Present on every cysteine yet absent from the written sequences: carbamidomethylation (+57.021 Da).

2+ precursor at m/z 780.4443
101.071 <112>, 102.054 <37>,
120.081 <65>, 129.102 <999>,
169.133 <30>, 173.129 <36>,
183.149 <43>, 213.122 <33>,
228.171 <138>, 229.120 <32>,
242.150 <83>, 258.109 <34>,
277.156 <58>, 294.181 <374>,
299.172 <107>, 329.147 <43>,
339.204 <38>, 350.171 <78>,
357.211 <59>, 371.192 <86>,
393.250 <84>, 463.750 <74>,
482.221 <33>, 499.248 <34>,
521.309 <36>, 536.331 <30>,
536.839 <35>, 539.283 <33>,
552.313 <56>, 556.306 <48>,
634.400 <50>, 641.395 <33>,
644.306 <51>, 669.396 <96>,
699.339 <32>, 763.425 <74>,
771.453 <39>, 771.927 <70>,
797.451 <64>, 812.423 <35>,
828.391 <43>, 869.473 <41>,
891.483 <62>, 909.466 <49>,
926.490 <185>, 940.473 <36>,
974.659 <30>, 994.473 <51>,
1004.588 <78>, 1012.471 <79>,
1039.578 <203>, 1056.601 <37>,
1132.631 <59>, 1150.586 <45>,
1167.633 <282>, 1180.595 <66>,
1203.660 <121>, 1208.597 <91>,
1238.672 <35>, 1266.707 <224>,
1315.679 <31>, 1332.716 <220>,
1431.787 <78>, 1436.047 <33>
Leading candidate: KVEAQLQELQVKF (near certain)
Matched intensity: 61% | Bonds covered: 11 of 12 | From protein: Myosin-9 (MYH9, P35579)
Ions assigned: 101.071 (immonium Q); 102.054 (immonium E); 120.081 (immonium F); 228.171 (b2); 229.120 (internal-VE); 242.150 (internal-QL); 258.109 (internal-QE); 277.156 (y2-NH3); 294.181 (y2); 329.147 (internal-EAQ); 339.204 (b3-H2O); 357.211 (b3); 371.192 (internal-LQE); 393.250 (y3); 463.750 (b8^2+); 499.248 (internal-QLQE); 521.309 (y4); 539.283 (b5-NH3); 556.306 (b5); 634.400 (y5); 641.395 (a6); 669.396 (b6); 763.425 (y6); 771.927 (p-NH3^2+); 797.451 (b7); 891.483 (y7); 909.466 (b8-NH3); 926.490 (b8); 1004.588 (y8); 1039.578 (b9); 1132.631 (y9); 1167.633 (b10); 1203.660 (y10); 1266.707 (b11); 1315.679 (y11-NH3); 1332.716 (y11); 1431.787 (y12)

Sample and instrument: The material is from Homo sapiens. Method used for fragmentation: HCD.